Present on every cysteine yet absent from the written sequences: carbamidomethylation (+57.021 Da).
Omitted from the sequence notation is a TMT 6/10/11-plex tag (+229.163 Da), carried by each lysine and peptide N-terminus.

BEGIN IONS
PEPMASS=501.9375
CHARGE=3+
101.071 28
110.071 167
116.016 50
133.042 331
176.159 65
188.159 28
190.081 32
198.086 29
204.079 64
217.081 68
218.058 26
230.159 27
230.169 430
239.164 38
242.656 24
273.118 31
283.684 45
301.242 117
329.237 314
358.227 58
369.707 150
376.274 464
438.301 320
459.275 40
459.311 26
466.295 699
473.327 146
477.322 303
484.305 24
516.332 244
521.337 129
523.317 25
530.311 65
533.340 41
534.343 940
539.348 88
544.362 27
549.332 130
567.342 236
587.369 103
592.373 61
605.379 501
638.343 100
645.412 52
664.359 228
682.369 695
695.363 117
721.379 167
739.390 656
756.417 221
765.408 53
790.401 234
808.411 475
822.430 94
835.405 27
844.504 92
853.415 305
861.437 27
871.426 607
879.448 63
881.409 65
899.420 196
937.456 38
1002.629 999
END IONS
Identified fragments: 110.071 imm. H; 133.042 imm. C(cam); 217.081 int TD; 218.058 int GC; 230.159 y2-H2O^2; 230.169 tag ion; 239.164 y2^2; 301.242 a1; 329.237 b1; 376.274 y1; 438.301 a2; 459.311 y2-H2O; 466.295 b2; 477.322 y2; 516.332 y3-H2O; 534.343 y3; 539.348 a3; 549.332 b3-H2O; 567.342 b3; 587.369 y4-H2O; 605.379 y4; 664.359 b4-H2O; 682.369 b4; 721.379 b5-H2O; 739.390 b5; 765.408 y5; 822.430 y6; 871.426 a6; 881.409 b6-H2O; 899.420 b6; 937.456 y7
Candidate: VHTDGCAGTK
ID confidence: 99%
Modifications: only the fixed ones; Elemental formula: C57[13C]8H108N16[15N]2O20S; Bond coverage: 9 of 9; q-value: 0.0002; Species: Nematostella vectensis; Stretches of unproven order: none

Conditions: Origin (species): Nematostella vectensis. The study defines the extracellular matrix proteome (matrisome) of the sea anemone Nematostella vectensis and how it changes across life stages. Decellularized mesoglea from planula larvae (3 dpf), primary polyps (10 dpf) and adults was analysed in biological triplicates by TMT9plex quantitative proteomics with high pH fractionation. Protease used: trypsin. The instrument in this experiment was Q Exactive.